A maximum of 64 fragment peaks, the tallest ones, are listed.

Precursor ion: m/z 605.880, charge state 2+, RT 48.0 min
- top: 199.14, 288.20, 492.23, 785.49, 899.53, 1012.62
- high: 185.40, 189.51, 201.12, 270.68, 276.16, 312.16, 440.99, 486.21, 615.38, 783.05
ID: VVLNGIVLDLR
Reliability: very high, 99%
Next best: none
Molecular formula: C55H99N15O15
Bonds covered: 5 of 10
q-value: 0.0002
Protein: Carboxyl-terminal protease (ctpA-2, Q8KAA8)
Position in protein: 247-257
Protein's organism: Chlorobaculum tepidum
Residues whose order the peaks leave open: G5-I6, V7-D9, L10-R11
Fragment ions: b(2) = 199.14, y(2) = 288.20, y(5) = 615.38, y(7) = 785.49, y(8) = 899.53, y(9) = 1012.62

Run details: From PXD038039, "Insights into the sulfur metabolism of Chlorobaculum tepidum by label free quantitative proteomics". Biological source: Chlorobaculum tepidum TLS. Recorded for this sample: material: extracellular sulfur globules; time: 20 hours post incubation. Digested with trypsin. Fragmented by HCD.